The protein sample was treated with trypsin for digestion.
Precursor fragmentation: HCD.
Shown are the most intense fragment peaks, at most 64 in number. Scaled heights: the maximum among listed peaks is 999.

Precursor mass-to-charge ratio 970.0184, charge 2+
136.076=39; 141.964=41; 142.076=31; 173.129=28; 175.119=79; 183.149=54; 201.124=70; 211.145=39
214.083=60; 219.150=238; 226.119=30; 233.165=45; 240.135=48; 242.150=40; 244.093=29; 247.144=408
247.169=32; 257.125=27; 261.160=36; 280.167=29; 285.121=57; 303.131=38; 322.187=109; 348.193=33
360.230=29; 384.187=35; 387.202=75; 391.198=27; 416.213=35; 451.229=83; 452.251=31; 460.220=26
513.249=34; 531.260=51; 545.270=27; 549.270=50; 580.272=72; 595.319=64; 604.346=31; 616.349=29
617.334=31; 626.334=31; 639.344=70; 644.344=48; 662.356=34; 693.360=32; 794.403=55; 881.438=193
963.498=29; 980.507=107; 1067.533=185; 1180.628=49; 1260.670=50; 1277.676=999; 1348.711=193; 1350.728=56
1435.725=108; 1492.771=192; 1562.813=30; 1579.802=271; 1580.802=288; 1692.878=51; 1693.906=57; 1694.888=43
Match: VFISGSAPLSVSTIEEFR 99%
Elemental formula: C88H139N21O28
Mass error: +6.4 ppm
Intensity explained: 77%
Bond coverage: 16 of 17
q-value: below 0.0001
Order taken from the database: V1-F2
Peak assignments:
| m/z | ion |
|---|---|
| 173.13 | internal IS-CO |
| 175.12 | y(1) |
| 183.15 | internal PL-CO |
| 201.12 | internal IS |
| 211.15 | internal PL |
| 219.15 | a(2) |
| 233.17 | internal FI-CO |
| 247.14 | b(2) |
| 261.16 | internal FI |
| 303.13 | internal SGSA |
| 322.19 | y(2) |
| 348.19 | internal FIS |
| 360.23 | b(3) |
| 451.23 | y(3) |
| 580.27 | y(4) |
| 639.34 | y(11) 2+ |
| 644.34 | b(7)-H2O |
| 662.36 | b(7) |
| 693.36 | y(5) |
| 794.40 | y(6) |
| 881.44 | y(7) |
| 980.51 | y(8) |
| 1067.53 | y(9) |
| 1180.63 | y(10) |
| 1260.67 | y(11)-NH3 |
| 1277.68 | y(11) |
| 1348.71 | y(12) |
| 1435.73 | y(13) |
| 1492.77 | y(14) |
| 1579.80 | y(15) |
| 1580.80 | y(15) M+1 |
| 1692.88 | y(16) |